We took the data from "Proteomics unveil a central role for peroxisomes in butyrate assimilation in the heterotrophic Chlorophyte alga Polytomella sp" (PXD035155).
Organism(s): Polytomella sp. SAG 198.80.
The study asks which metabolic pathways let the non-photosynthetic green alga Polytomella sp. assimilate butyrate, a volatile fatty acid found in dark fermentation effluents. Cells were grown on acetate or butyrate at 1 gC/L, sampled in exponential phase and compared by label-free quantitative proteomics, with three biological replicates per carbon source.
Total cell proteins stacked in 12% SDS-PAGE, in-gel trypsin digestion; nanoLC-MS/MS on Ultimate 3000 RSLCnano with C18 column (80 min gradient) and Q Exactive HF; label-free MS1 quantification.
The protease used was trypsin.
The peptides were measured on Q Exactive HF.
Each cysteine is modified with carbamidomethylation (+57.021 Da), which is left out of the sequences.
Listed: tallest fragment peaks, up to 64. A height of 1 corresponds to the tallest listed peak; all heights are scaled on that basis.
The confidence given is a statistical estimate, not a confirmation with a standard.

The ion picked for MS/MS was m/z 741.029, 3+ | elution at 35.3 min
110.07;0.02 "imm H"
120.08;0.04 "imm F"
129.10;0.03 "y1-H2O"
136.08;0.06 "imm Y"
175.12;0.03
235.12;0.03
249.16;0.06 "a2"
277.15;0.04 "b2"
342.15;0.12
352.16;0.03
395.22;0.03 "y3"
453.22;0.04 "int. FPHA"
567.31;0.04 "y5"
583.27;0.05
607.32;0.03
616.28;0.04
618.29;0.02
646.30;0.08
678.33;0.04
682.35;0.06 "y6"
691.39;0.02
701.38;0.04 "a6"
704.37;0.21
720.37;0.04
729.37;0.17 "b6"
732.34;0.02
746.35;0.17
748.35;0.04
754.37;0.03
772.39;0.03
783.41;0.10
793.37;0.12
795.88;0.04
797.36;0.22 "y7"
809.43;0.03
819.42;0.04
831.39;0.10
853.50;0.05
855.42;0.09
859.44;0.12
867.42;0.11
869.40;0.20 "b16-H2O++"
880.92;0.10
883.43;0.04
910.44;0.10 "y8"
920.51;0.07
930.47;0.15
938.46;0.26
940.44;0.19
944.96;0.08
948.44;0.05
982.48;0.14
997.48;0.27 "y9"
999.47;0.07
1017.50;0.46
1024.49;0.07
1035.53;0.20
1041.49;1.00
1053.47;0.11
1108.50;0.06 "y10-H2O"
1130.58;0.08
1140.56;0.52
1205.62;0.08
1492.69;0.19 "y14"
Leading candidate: IYFPHAPPTAESLDDTATFK
Match confidence: 90%
Elemental formula: C103H149N23O32
Calculated mass: 2220.0739 Da
Share of listed intensity explained: 23%
Bond coverage: 8 of 19
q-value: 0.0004
Stretches of unproven order: I1-Y2, F3-A6, P7-E11, T16-A17, T18-K20